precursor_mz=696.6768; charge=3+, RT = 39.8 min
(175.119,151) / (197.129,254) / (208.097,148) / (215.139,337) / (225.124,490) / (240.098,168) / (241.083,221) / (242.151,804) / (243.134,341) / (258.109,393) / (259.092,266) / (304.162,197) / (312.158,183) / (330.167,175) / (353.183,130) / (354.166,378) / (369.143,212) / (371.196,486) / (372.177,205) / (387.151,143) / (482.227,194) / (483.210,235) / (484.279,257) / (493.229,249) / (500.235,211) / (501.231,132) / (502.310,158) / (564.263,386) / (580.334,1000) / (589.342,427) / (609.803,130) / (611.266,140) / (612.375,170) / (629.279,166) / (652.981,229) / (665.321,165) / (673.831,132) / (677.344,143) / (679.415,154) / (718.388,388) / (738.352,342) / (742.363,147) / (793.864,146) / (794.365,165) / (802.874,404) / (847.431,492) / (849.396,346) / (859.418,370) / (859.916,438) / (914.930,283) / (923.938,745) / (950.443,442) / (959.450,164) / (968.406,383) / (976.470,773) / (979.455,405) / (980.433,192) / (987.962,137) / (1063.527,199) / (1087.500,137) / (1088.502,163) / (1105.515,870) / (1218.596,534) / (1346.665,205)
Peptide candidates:
1. IQELEEQLEEEESARQK (firm, 99%)
Molecular formula: C86H142N24O36
Calculated monoisotopic mass: 2087.0019 Da
Precursor mass error: +3.2 ppm
Share of listed intensity explained: 69%
Bonds covered: 13 of 16
Protein match: Myosin-9 (Myh9, Q8VDD5)
Location: 945-961
Neutral mass: 2087.009 Da
Specificity: one end was not made by the enzyme
What each peak is: 215.139 -> internal EL-CO | 225.124 -> b2-NH3 | 240.098 -> internal QE-H2O | 241.083 -> internal EE-H2O | 242.151 -> b2 | 243.134 -> internal EL | 258.109 -> internal QE | 259.092 -> internal EE | 353.183 -> b3-H2O | 354.166 -> b3-NH3 | 369.143 -> internal EEQ-H2O | 371.196 -> b3 | 372.177 -> internal ELE | 387.151 -> internal EEQ | 484.279 -> b4 | 500.235 -> internal QELE | 502.310 -> y4 | 589.342 -> y5 | 609.803 -> y10++ | 665.321 -> y11-NH3++ | 673.831 -> y11++ | 718.388 -> y6 | 738.352 -> y12++ | 742.363 -> b6 | 793.864 -> y13-H2O++ | 794.365 -> y13-NH3++ | 802.874 -> y13++ | 847.431 -> y7 | 859.418 -> y14++ | 859.916 -> y14++ iso1 | 914.930 -> y15-H2O++ | 923.938 -> y15++ | 959.450 -> y8-NH3 | 976.470 -> y8 | 979.455 -> y16-NH3++ | 987.962 -> y16++ | 1087.500 -> y9-H2O | 1088.502 -> y9-H2O iso1 | 1105.515 -> y9 | 1218.596 -> y10 | 1346.665 -> y11

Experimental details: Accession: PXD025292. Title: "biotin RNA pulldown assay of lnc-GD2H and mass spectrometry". Organism of origin: Mus musculus. Recorded for this sample: strain: C2C12; material: myoblast cell protein extract; treatment: biotinylated lnc-GD2H RNA pulldown; extract: streptavidin RNA pulldown, excised gel band. Digestion was done with trypsin. Spectra from Q Exactive.